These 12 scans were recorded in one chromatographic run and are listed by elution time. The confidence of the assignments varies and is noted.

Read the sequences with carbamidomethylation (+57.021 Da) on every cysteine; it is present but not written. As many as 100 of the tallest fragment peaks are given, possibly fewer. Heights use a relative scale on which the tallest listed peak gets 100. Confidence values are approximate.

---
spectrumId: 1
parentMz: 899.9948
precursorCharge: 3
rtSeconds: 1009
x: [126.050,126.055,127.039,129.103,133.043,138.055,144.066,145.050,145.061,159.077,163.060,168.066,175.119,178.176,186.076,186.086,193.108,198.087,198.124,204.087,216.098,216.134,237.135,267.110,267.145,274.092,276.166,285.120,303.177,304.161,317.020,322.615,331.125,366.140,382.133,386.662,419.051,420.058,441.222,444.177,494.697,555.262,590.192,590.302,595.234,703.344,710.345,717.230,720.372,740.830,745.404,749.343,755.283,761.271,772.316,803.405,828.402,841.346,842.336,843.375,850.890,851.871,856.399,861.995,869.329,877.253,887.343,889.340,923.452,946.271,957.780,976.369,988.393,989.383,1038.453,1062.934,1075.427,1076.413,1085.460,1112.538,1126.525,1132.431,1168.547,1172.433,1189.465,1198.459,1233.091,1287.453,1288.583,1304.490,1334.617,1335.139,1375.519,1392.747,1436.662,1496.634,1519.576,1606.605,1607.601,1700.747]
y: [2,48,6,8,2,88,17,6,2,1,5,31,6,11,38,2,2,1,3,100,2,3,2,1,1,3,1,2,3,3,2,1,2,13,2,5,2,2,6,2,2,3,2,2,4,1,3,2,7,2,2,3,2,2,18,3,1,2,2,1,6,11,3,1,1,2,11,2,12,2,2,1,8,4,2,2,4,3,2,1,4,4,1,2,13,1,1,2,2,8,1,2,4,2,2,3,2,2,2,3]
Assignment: KSS[Phospho]CSSCSQSGSADGGSTN[Deamidated]GCNHER, good
Mods: phosphorylation on S3 and deamidation on N19
Chemical formula: C94H153N36O49PS3
Precursor mass error: +5.1 ppm
Bond coverage: 17 of 24
Protein match: Small G protein signaling modulator 1 (Sgsm1, Q8BPQ7)
Order taken from the database: K1-S2, S3-S6, S8-Q9, G11-S12, G20-C21
Marked peaks:
m/z 772.316: y6+
m/z 1189.465: y11+
m/z 887.343: y7+
m/z 1304.490: y12+
m/z 988.393: y8+
m/z 175.119: y1+
m/z 441.222: y3+
m/z 386.662: y6++
m/z 1075.427: y9+
m/z 1132.431: y10+
m/z 1375.519: y13+
m/z 595.234: y11++
m/z 216.134: b2+
m/z 555.262: y4+
m/z 304.161: y2+
m/z 198.124: b2-H2O+
m/z 494.697: y8++
m/z 755.283: y6-NH3+
m/z 1607.601: y16+ iso1
m/z 877.253: b7+
m/z 1519.576: y15+
m/z 1606.605: y16+
m/z 1287.453: y12-NH3+
m/z 1172.433: y11-NH3+
m/z 133.043: immonium C(cam)
m/z 717.230: b6+
m/z 444.177: y7++
m/z 590.192: b10++
m/z 946.271: b8-H2O+
m/z 869.329: y7-H2O+

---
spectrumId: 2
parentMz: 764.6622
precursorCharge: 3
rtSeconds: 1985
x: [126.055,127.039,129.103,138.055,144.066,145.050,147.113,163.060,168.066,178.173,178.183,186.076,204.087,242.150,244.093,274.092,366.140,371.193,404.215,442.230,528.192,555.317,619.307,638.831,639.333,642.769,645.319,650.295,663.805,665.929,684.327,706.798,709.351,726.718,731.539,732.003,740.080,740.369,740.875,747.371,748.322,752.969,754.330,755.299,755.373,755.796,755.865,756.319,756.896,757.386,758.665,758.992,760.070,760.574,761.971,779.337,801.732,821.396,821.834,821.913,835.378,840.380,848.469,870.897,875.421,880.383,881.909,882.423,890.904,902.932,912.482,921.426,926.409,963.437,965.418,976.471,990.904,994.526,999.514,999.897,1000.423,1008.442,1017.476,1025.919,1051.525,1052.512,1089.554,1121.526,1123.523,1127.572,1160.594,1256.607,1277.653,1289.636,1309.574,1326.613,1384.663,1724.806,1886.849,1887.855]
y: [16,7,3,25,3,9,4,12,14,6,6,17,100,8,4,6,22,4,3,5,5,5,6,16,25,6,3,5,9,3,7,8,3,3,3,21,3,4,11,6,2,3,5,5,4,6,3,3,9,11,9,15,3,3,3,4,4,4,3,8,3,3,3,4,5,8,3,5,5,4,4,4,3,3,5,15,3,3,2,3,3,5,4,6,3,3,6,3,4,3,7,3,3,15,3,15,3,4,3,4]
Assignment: RS[Phospho]SEDKQEMLQTEGSQCAK, speculative / RSS[Phospho]EDKQEMLQTEGSQCAK, speculative
Marked peaks (first sequence):
m/z 732.003: p-H3PO4+++
m/z 706.798: b11++
m/z 880.383: y8+
m/z 642.769: b10++
m/z 1008.442: y9+
m/z 650.295: y6+
m/z 147.113: y1+
m/z 779.337: y7+
m/z 1121.526: y10+
m/z 129.103: y1-H2O+
m/z 748.322: b12-H2O++

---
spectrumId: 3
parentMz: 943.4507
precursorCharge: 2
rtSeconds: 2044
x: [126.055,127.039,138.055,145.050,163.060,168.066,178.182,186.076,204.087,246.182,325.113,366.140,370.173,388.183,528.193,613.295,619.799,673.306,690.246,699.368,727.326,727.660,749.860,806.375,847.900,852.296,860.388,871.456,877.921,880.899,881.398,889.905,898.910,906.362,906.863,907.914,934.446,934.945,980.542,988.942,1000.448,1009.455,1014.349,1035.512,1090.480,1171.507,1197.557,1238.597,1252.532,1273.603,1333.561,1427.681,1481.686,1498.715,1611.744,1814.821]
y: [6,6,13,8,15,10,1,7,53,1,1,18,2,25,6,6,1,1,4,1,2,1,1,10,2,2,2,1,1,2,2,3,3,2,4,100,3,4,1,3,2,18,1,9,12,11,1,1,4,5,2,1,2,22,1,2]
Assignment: KELQAEATSSNNPGAPGTN, good
Mods: none
Chemical formula: C76H124N24O32
Precursor mass error: +2.9 ppm
Bond coverage: 5 of 18
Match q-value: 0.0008
Protein match: UBX domain-containing protein 6 (Ubxn6, Q99PL6)
Order taken from the database: K1-E6, A7-T8, S9-N12, P13-G14, P16-N19
Marked peaks:
m/z 388.183: y4+
m/z 1498.715: b15+
m/z 613.295: y7+
m/z 1273.603: b12+
m/z 934.945: p-H2O++ iso1
m/z 934.446: p-H2O++
m/z 370.173: y4-H2O+
m/z 1481.686: b15-NH3+
m/z 749.860: b15++
m/z 871.456: b8+
m/z 1427.681: b14+
m/z 699.368: b6+

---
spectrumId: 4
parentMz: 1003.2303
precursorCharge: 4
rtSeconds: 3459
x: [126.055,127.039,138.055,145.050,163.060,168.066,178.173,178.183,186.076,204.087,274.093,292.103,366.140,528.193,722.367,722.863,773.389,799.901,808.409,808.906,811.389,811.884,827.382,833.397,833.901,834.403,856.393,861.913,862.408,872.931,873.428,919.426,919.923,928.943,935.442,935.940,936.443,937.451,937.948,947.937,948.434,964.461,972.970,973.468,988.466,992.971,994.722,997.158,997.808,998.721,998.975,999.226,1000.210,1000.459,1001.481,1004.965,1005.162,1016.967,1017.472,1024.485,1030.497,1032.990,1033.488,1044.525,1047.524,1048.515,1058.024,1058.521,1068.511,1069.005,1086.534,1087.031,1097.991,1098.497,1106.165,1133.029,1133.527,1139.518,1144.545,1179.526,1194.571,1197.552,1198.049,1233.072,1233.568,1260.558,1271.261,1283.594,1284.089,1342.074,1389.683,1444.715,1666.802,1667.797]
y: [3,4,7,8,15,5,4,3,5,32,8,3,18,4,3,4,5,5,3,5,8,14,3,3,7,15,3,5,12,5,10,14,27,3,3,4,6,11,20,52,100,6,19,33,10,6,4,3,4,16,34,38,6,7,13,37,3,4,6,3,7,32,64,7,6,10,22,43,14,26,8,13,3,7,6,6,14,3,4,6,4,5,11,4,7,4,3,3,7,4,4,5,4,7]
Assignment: QAAAQPHTEIPEGITAEEAGIGDTPNQEDQAAGHVTQ[Deamidated]AR, speculative / QAAAQPHTEIPEGITAEEAGIGDTPNQEDQ[Deamidated]AAGHVTQAR, speculative / QAAAQPHTEIPEGITAEEAGIGDTPN[Deamidated]QEDQAAGHVTQAR, speculative / QAAAQPHTEIPEGITAEEAGIGDTPNQEDQAAGHVTQAR selected as M+1, speculative
Marked peaks (first sequence):
m/z 948.434: y18++
m/z 1033.488: y20++
m/z 1058.521: b21++ iso1
m/z 999.226: p-NH3++++ iso1
m/z 1004.965: y19++
m/z 998.975: p-NH3++++
m/z 973.468: b19++ iso1
m/z 919.923: y17++
m/z 1069.005: y21++
m/z 1058.024: b21++
m/z 937.948: b18++ iso1
m/z 972.970: b19++
m/z 998.721: p-H2O++++
m/z 811.884: y15++
m/z 1133.527: y22++
m/z 1087.031: b22++ iso1
m/z 1001.481: b20++
m/z 862.408: y16++
m/z 1198.049: y23++
m/z 937.451: b18++
m/z 873.428: b17++ iso1
m/z 988.466: y29+++
m/z 1086.534: b22++
m/z 1284.089: y25++
m/z 1233.568: y24++
m/z 1030.497: b10-NH3+
m/z 1047.524: b10+
m/z 964.461: b19-NH3++
m/z 992.971: b20-NH3++
m/z 872.931: b17++
m/z 808.906: b16++ iso1
m/z 799.901: b16-NH3++
m/z 1194.571: b24++
m/z 722.863: b14++ iso1
m/z 808.409: b16++
m/z 1024.485: y20-H2O++
m/z 928.943: b18-NH3++
m/z 1283.594: y12+
m/z 722.367: b14++
m/z 856.393: y25+++

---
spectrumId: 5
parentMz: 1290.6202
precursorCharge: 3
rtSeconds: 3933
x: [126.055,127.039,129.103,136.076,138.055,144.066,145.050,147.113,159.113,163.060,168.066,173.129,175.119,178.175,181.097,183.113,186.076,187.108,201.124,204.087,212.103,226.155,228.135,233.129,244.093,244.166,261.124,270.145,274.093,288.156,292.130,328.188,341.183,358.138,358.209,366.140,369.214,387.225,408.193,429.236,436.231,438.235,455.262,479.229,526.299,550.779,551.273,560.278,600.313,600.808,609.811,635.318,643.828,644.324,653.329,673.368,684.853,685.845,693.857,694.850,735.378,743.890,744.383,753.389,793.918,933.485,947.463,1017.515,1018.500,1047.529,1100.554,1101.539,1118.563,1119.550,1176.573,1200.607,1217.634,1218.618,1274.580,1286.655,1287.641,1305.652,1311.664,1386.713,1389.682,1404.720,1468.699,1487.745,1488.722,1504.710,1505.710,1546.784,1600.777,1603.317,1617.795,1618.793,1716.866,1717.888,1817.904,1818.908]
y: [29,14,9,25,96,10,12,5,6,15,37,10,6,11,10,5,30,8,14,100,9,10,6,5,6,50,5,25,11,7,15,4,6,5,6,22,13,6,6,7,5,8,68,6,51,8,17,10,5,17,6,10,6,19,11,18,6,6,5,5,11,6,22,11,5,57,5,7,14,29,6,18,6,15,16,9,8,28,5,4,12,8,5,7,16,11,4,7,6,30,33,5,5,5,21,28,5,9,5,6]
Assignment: SRSWCQSPQRMPPPSTAHASMTSVPLHPATVVDHD selected as M+2, tentative / KALVTCSSHM[Oxidation]TVVGMYYGALTVMYFLPSSYHNPK selected as M+1, speculative
Marked peaks (first sequence):
m/z 1618.793: y15+
m/z 744.383: y14++
m/z 600.808: y11++
m/z 735.378: y14-H2O++
m/z 1200.607: y11+
m/z 1487.745: y14+
m/z 1386.713: y13+
m/z 1488.722: y28++
m/z 684.853: y13-H2O++
m/z 693.857: y13++
m/z 1600.777: y15-H2O+

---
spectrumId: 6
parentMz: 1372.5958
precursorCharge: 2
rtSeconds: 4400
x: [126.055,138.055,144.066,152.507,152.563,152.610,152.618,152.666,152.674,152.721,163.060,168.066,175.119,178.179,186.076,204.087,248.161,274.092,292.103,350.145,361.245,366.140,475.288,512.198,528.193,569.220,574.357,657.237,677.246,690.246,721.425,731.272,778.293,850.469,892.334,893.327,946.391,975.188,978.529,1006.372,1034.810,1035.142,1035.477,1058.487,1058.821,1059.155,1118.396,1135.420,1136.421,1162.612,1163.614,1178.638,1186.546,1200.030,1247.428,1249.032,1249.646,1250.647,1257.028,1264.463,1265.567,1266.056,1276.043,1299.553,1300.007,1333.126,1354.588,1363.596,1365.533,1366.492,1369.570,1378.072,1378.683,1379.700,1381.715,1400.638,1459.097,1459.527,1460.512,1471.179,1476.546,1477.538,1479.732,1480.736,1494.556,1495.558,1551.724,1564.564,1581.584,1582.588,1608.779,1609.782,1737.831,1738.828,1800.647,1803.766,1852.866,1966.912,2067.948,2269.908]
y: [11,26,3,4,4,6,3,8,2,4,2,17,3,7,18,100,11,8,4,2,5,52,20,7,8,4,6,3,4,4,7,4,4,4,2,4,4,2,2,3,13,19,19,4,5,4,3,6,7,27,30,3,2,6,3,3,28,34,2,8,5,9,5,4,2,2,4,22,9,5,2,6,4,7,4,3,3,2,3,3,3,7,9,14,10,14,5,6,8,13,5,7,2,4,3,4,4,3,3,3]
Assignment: DVMSDETNN[Deamidated]EETESPSQEFVNITK, tentative / DVMSDETN[Deamidated]NEETESPSQEFVNITK, speculative / DVMSDETNNEETESPSQEFVNITK selected as M+1, speculative
Marked peaks (first sequence):
m/z 1250.647: y11+ iso1
m/z 1163.614: y10+ iso1
m/z 1249.646: y11+
m/z 1162.612: y10+
m/z 1363.596: p-H2O++
m/z 475.288: y4+
m/z 1495.558: b13+
m/z 1480.736: y13+ iso1
m/z 1582.588: b14+
m/z 248.161: y2+
m/z 1479.732: y13+
m/z 1477.538: b13-H2O+
m/z 721.425: y6+
m/z 1136.421: b10+
m/z 1609.782: y14+ iso1
m/z 1564.564: b14-H2O+
m/z 1200.030: y21++
m/z 574.357: y5+
m/z 361.245: y3+
m/z 1366.492: b12+
m/z 1265.567: y22++
m/z 1608.779: y14+
m/z 1378.683: y12+
m/z 850.469: y7+
m/z 677.246: b6+
m/z 1852.866: y16+
m/z 778.293: b7+
m/z 1738.828: y15+ iso1
m/z 1966.912: y17+
m/z 2269.908: b20+
m/z 1247.428: b11-H2O+
m/z 2067.948: y18+
m/z 1118.396: b10-H2O+
m/z 1257.028: y22-NH3++
m/z 1737.831: y15+
m/z 892.334: b8+
m/z 978.529: y8+

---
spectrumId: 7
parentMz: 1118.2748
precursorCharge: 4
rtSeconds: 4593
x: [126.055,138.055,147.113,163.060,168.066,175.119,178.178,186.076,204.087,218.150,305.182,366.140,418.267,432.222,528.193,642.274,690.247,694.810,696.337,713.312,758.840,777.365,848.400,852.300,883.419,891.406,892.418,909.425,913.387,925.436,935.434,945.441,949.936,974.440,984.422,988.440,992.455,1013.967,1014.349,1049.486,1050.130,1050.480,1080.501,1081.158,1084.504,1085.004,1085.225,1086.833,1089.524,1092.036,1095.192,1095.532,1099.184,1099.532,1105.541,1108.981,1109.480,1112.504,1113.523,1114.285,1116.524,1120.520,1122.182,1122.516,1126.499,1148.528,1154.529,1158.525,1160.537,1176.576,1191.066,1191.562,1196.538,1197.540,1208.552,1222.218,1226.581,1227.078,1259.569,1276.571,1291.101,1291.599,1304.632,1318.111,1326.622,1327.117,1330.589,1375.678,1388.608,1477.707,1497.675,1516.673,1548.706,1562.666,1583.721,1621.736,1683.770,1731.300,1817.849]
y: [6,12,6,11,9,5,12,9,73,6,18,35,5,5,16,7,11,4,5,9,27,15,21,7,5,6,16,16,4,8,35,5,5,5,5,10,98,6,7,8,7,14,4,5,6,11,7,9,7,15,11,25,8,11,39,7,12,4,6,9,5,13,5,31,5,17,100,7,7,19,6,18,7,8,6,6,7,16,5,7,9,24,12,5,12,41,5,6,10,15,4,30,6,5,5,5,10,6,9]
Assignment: unassigned

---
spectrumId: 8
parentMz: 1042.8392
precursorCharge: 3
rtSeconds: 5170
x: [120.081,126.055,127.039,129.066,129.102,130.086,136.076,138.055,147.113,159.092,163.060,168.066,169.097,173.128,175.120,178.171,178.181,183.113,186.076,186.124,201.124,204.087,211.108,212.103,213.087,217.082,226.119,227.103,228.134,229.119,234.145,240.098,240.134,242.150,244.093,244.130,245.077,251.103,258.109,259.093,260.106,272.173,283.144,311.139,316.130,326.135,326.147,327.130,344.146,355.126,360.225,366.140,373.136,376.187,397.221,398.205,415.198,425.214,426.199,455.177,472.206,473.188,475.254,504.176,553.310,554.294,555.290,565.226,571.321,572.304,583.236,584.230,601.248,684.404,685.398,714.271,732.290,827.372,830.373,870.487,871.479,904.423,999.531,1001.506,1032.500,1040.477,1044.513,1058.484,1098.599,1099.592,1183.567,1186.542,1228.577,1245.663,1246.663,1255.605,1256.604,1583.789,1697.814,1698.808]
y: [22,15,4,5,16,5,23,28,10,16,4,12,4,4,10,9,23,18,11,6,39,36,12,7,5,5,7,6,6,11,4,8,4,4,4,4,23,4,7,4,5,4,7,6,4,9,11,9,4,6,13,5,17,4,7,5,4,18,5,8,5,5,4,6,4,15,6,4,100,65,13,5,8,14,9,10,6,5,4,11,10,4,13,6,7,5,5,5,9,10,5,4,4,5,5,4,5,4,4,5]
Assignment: EVDEQMLNVQNKN[Deamidated]SSYFVEWIPNNVK selected as M+1, good
Mods: deamidation on N13
Chemical formula: C138H209N35O46S
Bond coverage: 16 of 25
Order taken from the database: E1-V2, L7-V9, N11-K12, N13-Y16, P22-N23, N24-V25
Marked peaks:
m/z 571.321: y5+
m/z 201.124: a2+
m/z 136.076: immonium Y
m/z 245.077: internal DE
m/z 120.081: immonium F
m/z 425.214: internal PNNV
m/z 373.136: internal DEQ
m/z 159.092: immonium W
m/z 129.102: y1-H2O+
m/z 554.294: y5-NH3+
m/z 684.404: y6+
m/z 583.236: b5-H2O+
m/z 999.531: y8+
m/z 360.225: y3+
m/z 211.108: b2-H2O+
m/z 229.119: b2+
m/z 326.147: internal PNN
m/z 870.487: y7+
m/z 714.271: b6-H2O+
m/z 147.113: y1+
m/z 326.135: b3-H2O+
m/z 1098.599: y9+
m/z 601.248: b5+
m/z 455.177: b4-H2O+
m/z 240.098: internal EQ-H2O
m/z 258.109: internal EQ
m/z 397.221: internal WIP
m/z 283.144: internal YF-CO
m/z 212.103: internal PN
m/z 732.290: b6+
m/z 504.176: internal DEQM
m/z 355.126: internal DEQ-H2O
m/z 228.134: internal LN
m/z 311.139: internal YF
m/z 472.206: internal VDEQ
m/z 1698.808: y14+ iso1
m/z 217.082: internal DE-CO
m/z 1040.477: b9-H2O+
m/z 1058.484: b9+
m/z 260.106: internal QM
m/z 130.086: y1-NH3+
m/z 473.188: b4+
m/z 1246.663: y10+ iso1
m/z 1245.663: y10+
m/z 344.146: b3+
m/z 251.103: internal SY
m/z 316.130: internal EW
m/z 244.130: internal KN[Deamidated]
m/z 415.198: internal VEW
m/z 1697.814: y14+
m/z 1186.542: b10+
m/z 376.187: internal FVE

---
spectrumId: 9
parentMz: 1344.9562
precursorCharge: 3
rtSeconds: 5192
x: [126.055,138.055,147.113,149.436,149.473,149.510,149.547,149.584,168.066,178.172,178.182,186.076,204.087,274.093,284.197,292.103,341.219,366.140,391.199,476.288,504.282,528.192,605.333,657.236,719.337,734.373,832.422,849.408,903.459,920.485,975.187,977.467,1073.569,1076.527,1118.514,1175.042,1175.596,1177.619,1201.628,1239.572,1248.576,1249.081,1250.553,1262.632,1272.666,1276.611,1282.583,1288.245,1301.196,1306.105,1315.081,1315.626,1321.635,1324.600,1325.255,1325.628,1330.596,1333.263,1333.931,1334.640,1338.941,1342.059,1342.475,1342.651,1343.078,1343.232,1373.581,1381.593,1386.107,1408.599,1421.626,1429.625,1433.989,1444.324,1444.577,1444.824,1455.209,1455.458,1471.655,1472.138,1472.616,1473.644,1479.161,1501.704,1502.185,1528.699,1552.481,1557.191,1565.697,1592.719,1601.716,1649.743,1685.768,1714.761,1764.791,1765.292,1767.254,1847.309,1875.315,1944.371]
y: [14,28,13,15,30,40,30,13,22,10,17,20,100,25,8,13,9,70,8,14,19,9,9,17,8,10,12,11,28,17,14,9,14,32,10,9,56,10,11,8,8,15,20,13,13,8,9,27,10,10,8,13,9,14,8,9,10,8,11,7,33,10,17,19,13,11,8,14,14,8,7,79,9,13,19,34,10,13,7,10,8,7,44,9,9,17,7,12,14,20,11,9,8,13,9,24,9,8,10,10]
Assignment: GILGYTEDQVVSCDFNSNSHSSTFDAGAGIALN[Ammonia-loss]DNFVK, speculative / GILGYTEDQVVSCDFNSNSHSSTFDAGAGIALNDN[Ammonia-loss]FVK, speculative
Marked peaks (first sequence):
m/z 1429.625: y27++
m/z 1175.596: b11+
m/z 1479.161: y28++
m/z 1338.941: p-H2O+++
m/z 1076.527: b10+
m/z 903.459: y8+
m/z 1288.245: y36+++
m/z 1765.292: y33++
m/z 1250.553: y35+++
m/z 1592.719: y30++
m/z 504.282: b5+
m/z 1528.699: y29++
m/z 1249.081: y24++ iso1
m/z 1386.107: y26++
m/z 1073.569: y10+
m/z 1565.697: b30++
m/z 476.288: a5+
m/z 1714.761: y32++
m/z 147.113: y1+
m/z 1272.666: y13+
m/z 1262.632: b12+
m/z 1557.191: b30-NH3++
m/z 832.422: y7+
m/z 849.408: b8+
m/z 1201.628: y12+
m/z 1472.138: b28-NH3++
m/z 734.373: b7+
m/z 1875.315: y35++
m/z 1306.105: y25++
m/z 605.333: b6+
m/z 977.467: b9+
m/z 341.219: b4+
m/z 1175.042: y23++
m/z 719.337: y6+
m/z 1248.576: y24++
m/z 284.197: b3+
m/z 1239.572: y24-H2O++
m/z 1315.081: b24-NH3++

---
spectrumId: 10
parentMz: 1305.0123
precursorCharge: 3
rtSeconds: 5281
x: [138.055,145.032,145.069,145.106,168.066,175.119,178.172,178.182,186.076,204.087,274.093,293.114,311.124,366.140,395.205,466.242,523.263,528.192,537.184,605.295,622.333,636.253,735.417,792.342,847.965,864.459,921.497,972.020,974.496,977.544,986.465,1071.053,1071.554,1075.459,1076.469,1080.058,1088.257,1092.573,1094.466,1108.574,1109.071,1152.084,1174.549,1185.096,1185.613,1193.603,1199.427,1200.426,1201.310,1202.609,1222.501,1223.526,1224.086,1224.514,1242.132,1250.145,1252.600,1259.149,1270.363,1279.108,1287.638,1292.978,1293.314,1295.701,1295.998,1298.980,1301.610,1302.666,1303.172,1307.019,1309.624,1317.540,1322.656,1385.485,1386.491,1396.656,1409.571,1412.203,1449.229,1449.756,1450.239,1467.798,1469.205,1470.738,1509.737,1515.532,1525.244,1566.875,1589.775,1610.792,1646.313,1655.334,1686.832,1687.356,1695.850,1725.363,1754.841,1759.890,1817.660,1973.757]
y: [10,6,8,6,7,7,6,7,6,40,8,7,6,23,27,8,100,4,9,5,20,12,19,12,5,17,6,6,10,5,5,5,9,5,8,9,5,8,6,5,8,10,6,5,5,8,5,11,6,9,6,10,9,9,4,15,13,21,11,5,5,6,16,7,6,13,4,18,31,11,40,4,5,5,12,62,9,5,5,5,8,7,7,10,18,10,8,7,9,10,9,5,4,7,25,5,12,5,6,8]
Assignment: TRCAVVACAVVWIISLVAVIPMT[Phospho]FLITSTNRTNR, tentative
Marked peaks:
m/z 523.263: y9-NH3++
m/z 466.242: y8-H2O++
m/z 175.119: y1+
m/z 1287.638: b23-NH3++

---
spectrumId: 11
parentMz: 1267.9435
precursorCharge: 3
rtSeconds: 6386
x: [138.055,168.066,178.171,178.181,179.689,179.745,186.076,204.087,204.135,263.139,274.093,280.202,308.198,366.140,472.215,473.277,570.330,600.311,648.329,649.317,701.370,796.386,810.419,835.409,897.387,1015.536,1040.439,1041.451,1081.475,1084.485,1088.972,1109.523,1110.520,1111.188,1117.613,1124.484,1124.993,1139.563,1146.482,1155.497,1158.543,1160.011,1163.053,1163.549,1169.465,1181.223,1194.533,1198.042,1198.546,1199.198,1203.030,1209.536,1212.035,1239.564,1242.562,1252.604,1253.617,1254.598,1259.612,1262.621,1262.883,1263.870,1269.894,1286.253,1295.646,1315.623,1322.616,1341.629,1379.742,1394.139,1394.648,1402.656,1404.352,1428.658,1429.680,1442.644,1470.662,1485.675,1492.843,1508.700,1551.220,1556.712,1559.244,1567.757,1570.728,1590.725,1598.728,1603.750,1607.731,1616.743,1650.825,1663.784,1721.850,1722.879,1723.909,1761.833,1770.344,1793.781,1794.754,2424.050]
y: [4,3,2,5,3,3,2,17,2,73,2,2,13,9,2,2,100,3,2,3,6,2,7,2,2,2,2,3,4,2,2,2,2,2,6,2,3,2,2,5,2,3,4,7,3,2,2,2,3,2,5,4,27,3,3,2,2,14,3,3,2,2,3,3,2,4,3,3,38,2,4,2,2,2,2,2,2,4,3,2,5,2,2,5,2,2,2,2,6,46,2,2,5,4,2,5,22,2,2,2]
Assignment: SQQQKPEEEAVSSSQS[Phospho]PTATEIPGPLGSGLMPPLPF, fair / SQQQKPEEEAVSSS[Phospho]QSPTATEIPGPLGSGLMPPLPF, speculative / SQQQKPEEEAVSSSQSPT[Phospho]ATEIPGPLGSGLMPPLPF, speculative
Protein match: Reticulon-1 (Rtn1, Q8K0T0)
Marked peaks (first sequence):
m/z 570.330: y5+
m/z 263.139: y2+
m/z 1616.743: b31++
m/z 1379.742: y14+
m/z 1212.035: b22++
m/z 1770.344: b34++
m/z 1254.598: b11+
m/z 308.198: internal PPL
m/z 1163.549: b22-H3PO4++ iso1
m/z 1607.731: b31-H2O++
m/z 701.370: y6+
m/z 1761.833: b34-NH3++
m/z 1551.220: b30++
m/z 1203.030: b22-H2O++
m/z 1155.497: b21++
m/z 1567.757: b31-H3PO4++
m/z 1485.675: b29-H2O++
m/z 1394.648: b26++ iso1
m/z 1163.053: b22-H3PO4++
m/z 1341.629: b12+
m/z 600.311: b5+
m/z 1084.485: b9+
m/z 473.277: y4+
m/z 1040.439: b19++
m/z 1394.139: b26++
m/z 1015.536: y10+
m/z 1428.658: b13+
m/z 472.215: b4+
m/z 1146.482: b21-H2O++

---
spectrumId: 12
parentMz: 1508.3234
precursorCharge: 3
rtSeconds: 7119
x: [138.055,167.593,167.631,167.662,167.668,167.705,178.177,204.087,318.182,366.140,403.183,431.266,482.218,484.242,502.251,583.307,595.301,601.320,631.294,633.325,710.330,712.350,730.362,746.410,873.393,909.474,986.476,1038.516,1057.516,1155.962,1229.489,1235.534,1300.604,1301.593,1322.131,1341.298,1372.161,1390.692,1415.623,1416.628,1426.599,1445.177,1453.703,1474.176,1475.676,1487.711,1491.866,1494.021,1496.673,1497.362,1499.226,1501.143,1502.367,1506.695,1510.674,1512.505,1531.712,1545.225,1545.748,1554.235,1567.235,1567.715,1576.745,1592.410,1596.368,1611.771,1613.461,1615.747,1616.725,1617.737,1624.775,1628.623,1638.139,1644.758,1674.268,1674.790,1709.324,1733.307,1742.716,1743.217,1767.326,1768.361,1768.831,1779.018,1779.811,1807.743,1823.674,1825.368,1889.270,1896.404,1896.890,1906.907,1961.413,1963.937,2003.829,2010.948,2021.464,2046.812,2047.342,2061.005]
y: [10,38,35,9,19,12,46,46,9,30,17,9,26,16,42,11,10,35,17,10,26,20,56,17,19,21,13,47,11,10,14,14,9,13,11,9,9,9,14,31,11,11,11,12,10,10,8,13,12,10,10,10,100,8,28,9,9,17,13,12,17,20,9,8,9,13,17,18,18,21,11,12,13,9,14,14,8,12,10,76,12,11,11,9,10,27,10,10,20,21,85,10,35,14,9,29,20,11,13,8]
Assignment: none found

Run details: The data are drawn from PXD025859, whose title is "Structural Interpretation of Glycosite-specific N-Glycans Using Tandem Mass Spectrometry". Sample conditions: organism: Mus musculus; material: brain; treatment: untreated; extract: MAX glycopeptide enrichment. The peptides come from proteins digested with trypsin. Recorded with HCD fragmentation (instrument: Orbitrap Fusion Lumos).